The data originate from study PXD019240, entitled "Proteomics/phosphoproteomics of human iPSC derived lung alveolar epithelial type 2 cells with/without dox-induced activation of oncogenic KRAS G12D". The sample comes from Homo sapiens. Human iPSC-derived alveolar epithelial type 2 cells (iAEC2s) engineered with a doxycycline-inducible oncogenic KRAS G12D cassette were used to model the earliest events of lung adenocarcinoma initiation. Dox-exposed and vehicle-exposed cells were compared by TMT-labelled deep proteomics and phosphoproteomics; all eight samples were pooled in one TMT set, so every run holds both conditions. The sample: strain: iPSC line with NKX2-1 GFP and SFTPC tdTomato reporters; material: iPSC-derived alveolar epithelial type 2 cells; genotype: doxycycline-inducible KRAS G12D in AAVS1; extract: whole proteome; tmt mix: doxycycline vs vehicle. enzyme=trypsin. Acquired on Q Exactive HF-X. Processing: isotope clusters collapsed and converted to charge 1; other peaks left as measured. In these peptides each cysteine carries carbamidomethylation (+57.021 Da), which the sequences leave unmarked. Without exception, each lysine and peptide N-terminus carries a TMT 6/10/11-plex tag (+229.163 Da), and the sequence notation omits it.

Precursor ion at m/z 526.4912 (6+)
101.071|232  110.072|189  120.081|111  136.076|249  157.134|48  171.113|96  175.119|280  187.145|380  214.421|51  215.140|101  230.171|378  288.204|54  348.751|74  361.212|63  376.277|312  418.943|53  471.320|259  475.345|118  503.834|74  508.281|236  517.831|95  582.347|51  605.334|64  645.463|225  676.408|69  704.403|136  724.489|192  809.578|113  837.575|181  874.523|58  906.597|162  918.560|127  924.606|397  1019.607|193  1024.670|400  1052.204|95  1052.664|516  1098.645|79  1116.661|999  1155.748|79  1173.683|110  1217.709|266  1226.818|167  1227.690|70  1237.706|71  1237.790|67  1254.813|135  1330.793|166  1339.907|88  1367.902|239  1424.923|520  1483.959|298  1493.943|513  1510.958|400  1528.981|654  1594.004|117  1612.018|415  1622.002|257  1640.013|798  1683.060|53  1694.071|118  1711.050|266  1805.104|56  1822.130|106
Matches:
1) AKRPLMVLGSQALLTPTSADKLR: confident
Modifications: only the fixed ones
Chemical formula: C132[13C]12H252N35[15N]3O37S
Calculated mass: 3152.9040 Da
Precursor error: -0.1 ppm
Intensity explained: 49%
Bond coverage: 14 of 22
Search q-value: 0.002
Protein's organism: Homo sapiens
Neutral mass: 3152.904 Da
Ions assigned: 101.071 imm(Q); 175.119 y1; 230.171 intact tag; 288.204 y2; 418.943 b7^3; 645.463 y3; 918.560 y6; 1019.607 y7; 1098.645 y8-18; 1116.661 y8; 1155.748 b6; 1217.709 y9; 1226.818 a7; 1237.790 b7-17; 1254.813 b7; 1330.793 y10; 1339.907 a8; 1367.902 b8; 1424.923 b9; 1493.943 b10-18; 1612.018 a11; 1622.002 b11-18; 1640.013 b11; 1683.060 a12; 1711.050 b12